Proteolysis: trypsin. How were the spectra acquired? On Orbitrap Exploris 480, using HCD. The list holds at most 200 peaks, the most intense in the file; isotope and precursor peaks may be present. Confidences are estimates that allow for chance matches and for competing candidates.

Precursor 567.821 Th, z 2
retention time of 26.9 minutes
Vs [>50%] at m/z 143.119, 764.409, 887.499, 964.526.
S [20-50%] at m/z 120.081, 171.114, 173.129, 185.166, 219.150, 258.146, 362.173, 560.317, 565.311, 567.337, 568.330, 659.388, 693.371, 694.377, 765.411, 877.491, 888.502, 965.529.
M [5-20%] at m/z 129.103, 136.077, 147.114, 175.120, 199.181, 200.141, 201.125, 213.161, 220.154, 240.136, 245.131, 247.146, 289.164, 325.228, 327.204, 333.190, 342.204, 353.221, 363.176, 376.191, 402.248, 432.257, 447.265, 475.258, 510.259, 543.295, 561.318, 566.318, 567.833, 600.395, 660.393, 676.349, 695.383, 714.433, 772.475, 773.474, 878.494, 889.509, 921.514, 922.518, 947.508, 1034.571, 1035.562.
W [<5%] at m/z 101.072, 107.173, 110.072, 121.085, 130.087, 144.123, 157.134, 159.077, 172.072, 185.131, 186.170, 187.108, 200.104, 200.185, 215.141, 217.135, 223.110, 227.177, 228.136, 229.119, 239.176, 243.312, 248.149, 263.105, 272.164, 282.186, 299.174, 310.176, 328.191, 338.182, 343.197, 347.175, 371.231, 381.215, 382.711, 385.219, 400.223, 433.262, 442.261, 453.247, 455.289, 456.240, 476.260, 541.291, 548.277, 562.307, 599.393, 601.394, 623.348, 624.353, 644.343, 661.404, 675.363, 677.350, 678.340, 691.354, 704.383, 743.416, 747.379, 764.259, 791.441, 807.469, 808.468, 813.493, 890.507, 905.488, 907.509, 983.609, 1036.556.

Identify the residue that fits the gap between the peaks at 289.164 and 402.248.
The match is leucine or isoleucine (L/I): gap 113.084, residue mass 113.084.

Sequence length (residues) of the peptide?
Residues: 10.

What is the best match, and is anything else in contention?
AVSLAQYLNR (0.99)

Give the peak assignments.
y1 = 175.120 | y2 = 289.164 | y3 = 402.248 | y4 = 565.311 | y5 = 693.371 | y6 = 764.409 | y6²⁺ = 382.711 | y7 = 877.491 | y8 = 964.526 | b2 = 171.114 | b3 = 258.146 | b4 = 371.231 | y3-NH3 = 385.219 | y5-NH3 = 676.349 | y6-NH3 = 747.379 | y8-NH3 = 947.508 | b3-H2O = 240.136 | b4-H2O = 353.221 | a2 = 143.119 | LA-CO internal = 157.134 | SL-CO internal = 173.129 | LA internal = 185.131 | VS internal = 187.108 | AQ internal = 200.104 | LN-CO internal = 200.141 | SL internal = 201.125 | LN internal = 228.136 | SLA internal = 272.164 | SLAQ internal = 400.223 | immonium Q = 101.072 | immonium Y = 136.077 | a2+i = 144.123 | y4+i = 566.318 | y5-NH3+i = 677.350 | y6+i = 765.411 | y7+i = 878.494 | y8+i = 965.529
Further peaks fit a co-eluting peptide: LVNIAIEAYK, charge 2, m/z 567.33; its peaks: y1 = 147.114 | b2 = 213.161 | y2 = 310.176 | b3 = 327.204 | y3 = 381.215 | y4 = 510.259 | y6 = 694.377 | y7 = 807.469 | y8 = 921.514